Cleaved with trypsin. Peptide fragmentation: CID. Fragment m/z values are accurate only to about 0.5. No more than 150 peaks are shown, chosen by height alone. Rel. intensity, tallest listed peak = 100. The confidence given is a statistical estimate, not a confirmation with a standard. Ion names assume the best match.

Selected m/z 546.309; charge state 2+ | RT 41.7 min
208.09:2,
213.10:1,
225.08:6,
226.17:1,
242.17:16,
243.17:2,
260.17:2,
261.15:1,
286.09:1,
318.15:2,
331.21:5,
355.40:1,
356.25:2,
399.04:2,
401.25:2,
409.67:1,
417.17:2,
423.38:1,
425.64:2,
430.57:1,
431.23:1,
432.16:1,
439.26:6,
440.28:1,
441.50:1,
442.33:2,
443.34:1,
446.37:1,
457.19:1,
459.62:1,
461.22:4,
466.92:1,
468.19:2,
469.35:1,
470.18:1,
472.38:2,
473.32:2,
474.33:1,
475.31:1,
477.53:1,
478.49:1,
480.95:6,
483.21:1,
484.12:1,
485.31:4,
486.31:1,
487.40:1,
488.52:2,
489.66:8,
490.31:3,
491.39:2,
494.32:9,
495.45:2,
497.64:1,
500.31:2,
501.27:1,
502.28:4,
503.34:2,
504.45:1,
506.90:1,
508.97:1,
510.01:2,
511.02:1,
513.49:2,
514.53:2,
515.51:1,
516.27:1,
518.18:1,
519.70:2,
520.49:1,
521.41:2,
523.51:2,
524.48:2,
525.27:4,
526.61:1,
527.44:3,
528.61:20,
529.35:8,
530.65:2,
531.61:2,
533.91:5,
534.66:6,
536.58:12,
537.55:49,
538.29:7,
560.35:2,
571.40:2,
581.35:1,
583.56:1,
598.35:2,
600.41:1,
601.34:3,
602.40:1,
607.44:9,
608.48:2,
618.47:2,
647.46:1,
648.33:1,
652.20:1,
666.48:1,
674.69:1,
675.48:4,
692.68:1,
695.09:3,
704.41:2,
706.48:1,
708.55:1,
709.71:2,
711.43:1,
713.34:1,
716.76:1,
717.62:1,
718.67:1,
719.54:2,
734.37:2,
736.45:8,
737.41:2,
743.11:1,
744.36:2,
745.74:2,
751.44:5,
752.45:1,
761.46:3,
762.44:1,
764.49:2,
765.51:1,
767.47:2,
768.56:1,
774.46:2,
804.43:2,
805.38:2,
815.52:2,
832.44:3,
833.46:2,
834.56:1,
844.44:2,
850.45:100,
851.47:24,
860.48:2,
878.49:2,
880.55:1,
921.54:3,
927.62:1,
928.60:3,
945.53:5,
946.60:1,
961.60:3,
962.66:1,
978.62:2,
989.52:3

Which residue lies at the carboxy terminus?
Residue: lysine (K).

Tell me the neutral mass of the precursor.
The neutral mass is 1090.603 Da, from (m/z − 1.00728) × 2.

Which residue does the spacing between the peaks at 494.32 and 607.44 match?
Gap of 113.12 observed, consistent with residue mass 113.08 for leucine or isoleucine (L/I).

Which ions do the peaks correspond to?
260.17 y2, 331.21 y3, 494.32 y4, 607.44 y5, 736.45 y6, 850.45 y7, 978.62 y8, 242.17 b2, 485.31 b4, 761.46 b6, 945.53 b8, 961.60 y8-NH3, 225.08 b2-NH3, 468.19 b4-NH3, 537.55 parent-H2O++, 486.31 b4 13C, 495.45 y4 13C, 608.48 y5 13C, 737.41 y6 13C, 762.44 b6 13C, 851.47 y7 13C, 946.60 b8 13C, 962.66 y8-NH3 13C

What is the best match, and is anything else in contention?
LQNELYALK, probability 99%

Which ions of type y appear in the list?
y2, y3, y4, y5, y6, y7 and y8.

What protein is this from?
Alanyl-tRNA synthetase (SAMN02745229_02430, A0A1M5ZLS9, Butyrivibrio fibrisolvens), residues 277 to 285.

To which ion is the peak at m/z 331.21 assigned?
The signal at m/z 331.21 corresponds to y3, namely the last 3 residues (ALK), charge 1+.

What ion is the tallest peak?
That peak, m/z 850.45, is y7: the last 7 residues (NELYALK), charge 1+.